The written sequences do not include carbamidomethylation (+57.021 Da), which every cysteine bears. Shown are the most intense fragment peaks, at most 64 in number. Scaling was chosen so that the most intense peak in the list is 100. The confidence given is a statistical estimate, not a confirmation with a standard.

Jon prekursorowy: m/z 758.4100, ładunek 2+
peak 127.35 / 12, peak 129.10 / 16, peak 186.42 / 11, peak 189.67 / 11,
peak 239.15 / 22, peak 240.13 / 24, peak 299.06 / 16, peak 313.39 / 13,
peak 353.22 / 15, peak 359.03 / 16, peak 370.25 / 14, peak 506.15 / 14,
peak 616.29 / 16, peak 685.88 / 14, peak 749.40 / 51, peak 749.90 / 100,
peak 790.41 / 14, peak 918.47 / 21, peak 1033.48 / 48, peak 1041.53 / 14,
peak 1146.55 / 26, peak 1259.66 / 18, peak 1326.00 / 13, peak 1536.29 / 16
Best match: QKILDQSEAEKAR (0.90)
Calculated mass: 1514.8053 Da
Precursor error: +0.1 ppm
Species: Homo sapiens
Fragment ions: 239.15 = b2-H2O; 240.13 = b2-NH3; 353.22 = b3-NH3; 370.25 = b3; 685.88 = y12-NH3++; 749.40 = prec-H2O++; 749.90 = prec-NH3++; 790.41 = y7; 918.47 = y8; 1033.48 = y9; 1146.55 = y10; 1259.66 = y11

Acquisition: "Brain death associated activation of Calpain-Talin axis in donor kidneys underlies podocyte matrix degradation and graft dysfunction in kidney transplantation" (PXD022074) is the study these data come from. The biological source of the sample is Homo sapiens. Sample conditions: run type: fraction series; material: kidney cortex biopsy, pooled; fraction: gel slice 07. Proteolysis: trypsin. Spectra were acquired on Q Exactive HF.